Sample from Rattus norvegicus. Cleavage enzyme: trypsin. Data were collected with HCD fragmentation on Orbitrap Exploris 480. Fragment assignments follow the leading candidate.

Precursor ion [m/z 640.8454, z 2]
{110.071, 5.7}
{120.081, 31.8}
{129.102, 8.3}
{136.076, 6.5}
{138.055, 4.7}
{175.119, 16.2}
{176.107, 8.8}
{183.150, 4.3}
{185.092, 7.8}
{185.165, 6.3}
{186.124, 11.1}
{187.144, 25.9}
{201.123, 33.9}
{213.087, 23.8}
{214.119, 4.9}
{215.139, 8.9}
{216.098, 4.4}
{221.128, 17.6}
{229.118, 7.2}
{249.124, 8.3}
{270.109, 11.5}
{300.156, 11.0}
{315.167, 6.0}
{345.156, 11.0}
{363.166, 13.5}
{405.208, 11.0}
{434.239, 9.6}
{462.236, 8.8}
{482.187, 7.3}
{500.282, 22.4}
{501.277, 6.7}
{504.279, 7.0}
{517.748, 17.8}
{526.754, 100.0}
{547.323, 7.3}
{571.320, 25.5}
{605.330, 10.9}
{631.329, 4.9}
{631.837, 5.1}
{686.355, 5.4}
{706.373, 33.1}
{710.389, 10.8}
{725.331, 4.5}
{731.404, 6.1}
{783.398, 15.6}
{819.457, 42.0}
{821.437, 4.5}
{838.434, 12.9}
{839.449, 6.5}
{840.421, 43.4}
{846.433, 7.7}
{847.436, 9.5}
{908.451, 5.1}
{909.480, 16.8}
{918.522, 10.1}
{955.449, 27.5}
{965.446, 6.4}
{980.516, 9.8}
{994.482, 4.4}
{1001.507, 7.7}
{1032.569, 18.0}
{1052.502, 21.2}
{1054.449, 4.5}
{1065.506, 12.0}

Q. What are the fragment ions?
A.
ion	m/z
y4	405.208
y5 +V	504.279
y6 +T	605.330
y7 +T	706.373
y8 +L	819.457
y9 +V	918.522
y10 +N	1032.569
b2 +FT	249.124
b3 +N	363.166
b4 +V	462.236
y1-H2O	129.102
b3-H2O	345.156
a2	221.128
a4	434.239
prec-H2O^2+	631.837
internal TNV	315.167
imm F	120.081

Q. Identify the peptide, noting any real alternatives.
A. FTNVLTTVGSNK [very high]
Likely also present: ADLAAQYTTIGR [z=2] - y1 175.119, b3 300.156, y5 547.323, y8 909.480, y9 980.516